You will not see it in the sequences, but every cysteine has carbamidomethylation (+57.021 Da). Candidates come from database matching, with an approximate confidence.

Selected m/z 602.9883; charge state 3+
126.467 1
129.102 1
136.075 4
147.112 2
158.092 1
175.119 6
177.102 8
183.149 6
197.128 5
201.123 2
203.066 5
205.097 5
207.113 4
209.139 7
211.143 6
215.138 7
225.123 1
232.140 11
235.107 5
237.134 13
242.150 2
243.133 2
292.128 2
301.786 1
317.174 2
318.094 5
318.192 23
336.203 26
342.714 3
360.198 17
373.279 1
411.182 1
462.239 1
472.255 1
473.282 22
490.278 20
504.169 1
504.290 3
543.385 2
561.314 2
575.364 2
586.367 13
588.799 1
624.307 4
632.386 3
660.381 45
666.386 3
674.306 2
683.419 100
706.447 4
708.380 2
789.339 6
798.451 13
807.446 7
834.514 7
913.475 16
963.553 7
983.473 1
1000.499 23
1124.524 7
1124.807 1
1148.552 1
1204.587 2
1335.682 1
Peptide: HVVPGIGFSDDPLLQGR, 99%
Modified residues: none | Monoisotopic mass: 1805.9424 Da | Mass error: +0.4 ppm | Share of listed intensity explained: 83% | Protein's organism: Sordaria macrospora | Neutral mass: 1805.943 Da | Residues whose order the peaks leave open: H1-V2, P4-G5
Fragment annotation:
126.467 1 unknown
129.102 1 unknown
136.075 4 unknown
147.112 2 unknown
158.092 1 y1-NH3
175.119 6 y1
177.102 8 int(GF-CO)
183.149 6 int(PL-CO)
197.128 5 int(VP)
201.123 2 unknown
203.066 5 int(SD)
205.097 5 int(GF)
207.113 4 int(FS-CO)
209.139 7 a2
211.143 6 int(PL)
215.138 7 unknown
225.123 1 unknown
232.140 11 y2
235.107 5 int(FS)
237.134 13 b2
242.150 2 int(LQ)
243.133 2 unknown
292.128 2 int(GFS)
301.786 1 unknown
317.174 2 unknown
318.094 5 int(SDD)
318.192 23 b3-H2O
336.203 26 b3
342.714 3 unknown
360.198 17 y3
373.279 1 unknown
411.182 1 unknown
462.239 1 unknown
472.255 1 int(PGIGF)
473.282 22 y4
490.278 20 b5
504.169 1 unknown
504.290 3 unknown
543.385 2 unknown
561.314 2 unknown
575.364 2 unknown
586.367 13 y5
588.799 1 unknown
624.307 4 unknown
632.386 3 a7
660.381 45 b7
666.386 3 y6-NH3
674.306 2 unknown
683.419 100 y6
706.447 4 unknown
708.380 2 unknown
789.339 6 unknown
798.451 13 y7
807.446 7 b8
834.514 7 unknown
913.475 16 y8
963.553 7 unknown
983.473 1 y9-NH3
1000.499 23 y9
1124.524 7 unknown
1124.807 1 unknown
1148.552 1 unknown
1204.587 2 y11
1335.682 1 unknown

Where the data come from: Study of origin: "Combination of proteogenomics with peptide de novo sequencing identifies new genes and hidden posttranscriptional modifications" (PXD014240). Taxon: Sordaria macrospora. Sample details: strain: R19027 (wild type); genotype: wild type; genome: PRJNA391581; material: mycelium; time: 7 days; medium: BMM liquid medium; method: trypsin digestion, pH 8. Enzymatic digestion was performed using trypsin.